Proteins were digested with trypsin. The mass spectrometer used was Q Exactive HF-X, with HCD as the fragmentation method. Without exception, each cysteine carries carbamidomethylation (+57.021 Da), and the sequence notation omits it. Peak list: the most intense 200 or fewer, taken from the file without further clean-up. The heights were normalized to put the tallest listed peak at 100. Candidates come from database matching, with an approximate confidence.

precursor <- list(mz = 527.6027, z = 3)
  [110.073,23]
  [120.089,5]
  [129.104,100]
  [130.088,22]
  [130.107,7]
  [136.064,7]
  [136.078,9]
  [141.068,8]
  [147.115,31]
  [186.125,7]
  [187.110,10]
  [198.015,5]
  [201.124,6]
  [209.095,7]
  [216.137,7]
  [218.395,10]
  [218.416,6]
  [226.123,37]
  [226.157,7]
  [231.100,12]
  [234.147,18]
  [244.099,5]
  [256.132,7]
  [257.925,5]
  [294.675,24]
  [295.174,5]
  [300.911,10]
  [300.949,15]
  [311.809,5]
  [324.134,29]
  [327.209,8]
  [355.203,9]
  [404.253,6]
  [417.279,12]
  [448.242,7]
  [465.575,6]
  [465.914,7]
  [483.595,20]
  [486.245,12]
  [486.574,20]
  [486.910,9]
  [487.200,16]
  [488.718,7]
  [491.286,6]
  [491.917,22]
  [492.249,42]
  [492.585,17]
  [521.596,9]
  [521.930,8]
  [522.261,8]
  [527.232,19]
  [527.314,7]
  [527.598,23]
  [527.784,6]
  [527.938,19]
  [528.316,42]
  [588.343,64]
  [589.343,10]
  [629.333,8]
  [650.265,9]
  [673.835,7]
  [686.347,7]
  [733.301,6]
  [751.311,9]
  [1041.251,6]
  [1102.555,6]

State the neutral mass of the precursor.
Mass (neutral) 1579.786 Da, computed as (m/z − 1.00728) × 3.

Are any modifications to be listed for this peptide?
No, none.

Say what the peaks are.
147.12,y1
234.15,y2
404.25,y4
491.29,y5
588.34,y6
294.68,y6^2
629.33,y11^2
465.58,y12^3
324.13,b3
487.20,b4
244.10,b4^2
650.27,b5
751.31,b6
129.10,y1-H2O
130.09,y1-NH3
216.14,y2-H2O
733.30,b6-H2O
488.72,b8-NH3^2
521.60,precursor-H2O^3
527.60,precursor^3
256.13,internal PSA
355.20,internal PSAV
110.07,immonium H
136.08,immonium Y
130.11,y1-H2O iso1
295.17,y6^2 iso1
521.93,precursor-H2O^3 iso1
522.26,precursor-H2O^3 iso2
589.34,y6 iso1

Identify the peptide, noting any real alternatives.
ADHYYTNKPSAVSK [0.99]